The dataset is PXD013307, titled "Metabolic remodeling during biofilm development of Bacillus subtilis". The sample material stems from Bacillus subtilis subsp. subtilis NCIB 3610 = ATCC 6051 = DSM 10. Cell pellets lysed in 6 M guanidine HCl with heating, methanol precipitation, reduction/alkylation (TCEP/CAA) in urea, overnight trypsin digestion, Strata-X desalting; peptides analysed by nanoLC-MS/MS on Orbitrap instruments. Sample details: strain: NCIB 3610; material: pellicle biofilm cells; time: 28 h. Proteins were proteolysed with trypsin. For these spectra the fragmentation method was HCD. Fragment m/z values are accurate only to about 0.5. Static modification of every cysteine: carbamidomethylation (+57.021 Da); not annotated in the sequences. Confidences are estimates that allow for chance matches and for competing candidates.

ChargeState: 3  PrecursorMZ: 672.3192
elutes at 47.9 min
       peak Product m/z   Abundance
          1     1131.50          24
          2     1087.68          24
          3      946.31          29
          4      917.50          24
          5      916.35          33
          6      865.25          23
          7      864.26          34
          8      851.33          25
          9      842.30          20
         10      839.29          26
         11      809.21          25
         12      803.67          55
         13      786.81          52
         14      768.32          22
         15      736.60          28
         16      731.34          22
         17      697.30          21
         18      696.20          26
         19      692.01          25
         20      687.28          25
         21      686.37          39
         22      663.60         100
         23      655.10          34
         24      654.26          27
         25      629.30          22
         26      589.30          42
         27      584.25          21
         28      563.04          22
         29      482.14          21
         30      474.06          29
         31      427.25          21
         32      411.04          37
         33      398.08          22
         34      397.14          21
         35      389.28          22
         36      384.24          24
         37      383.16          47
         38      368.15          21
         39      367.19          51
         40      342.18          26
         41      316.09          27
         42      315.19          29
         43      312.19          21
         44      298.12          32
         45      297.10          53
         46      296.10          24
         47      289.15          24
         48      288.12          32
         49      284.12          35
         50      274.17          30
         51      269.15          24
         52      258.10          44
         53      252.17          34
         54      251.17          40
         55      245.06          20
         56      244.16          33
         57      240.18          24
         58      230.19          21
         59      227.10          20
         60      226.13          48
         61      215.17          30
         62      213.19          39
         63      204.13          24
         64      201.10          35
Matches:
1) ENAETVDYFHLTLDYGK [almost certain, 99%]
PTMs: none | Molecular formula: C91H131N21O31 | Precursor mass error: +1.9 ppm | Taxon: Bacillus subtilis | Neutral mass: 2013.936 Da | Residues the ladder does not order: E1-N2, T5-V6, D7-F9, T12-L13, G16-K17
Peaks accounted for: y2 at 204.13; b2 at 244.16; b3-H2O at 297.10; b3 at 315.19; y3 at 367.19; y8++ at 474.06; y4 at 482.14; y10++ or y16+++ at 629.30; y11++ at 686.37; y6 at 696.20; a7 at 731.34; y13++ at 786.81; y7 at 809.21; y14++ at 851.33; y8 at 946.31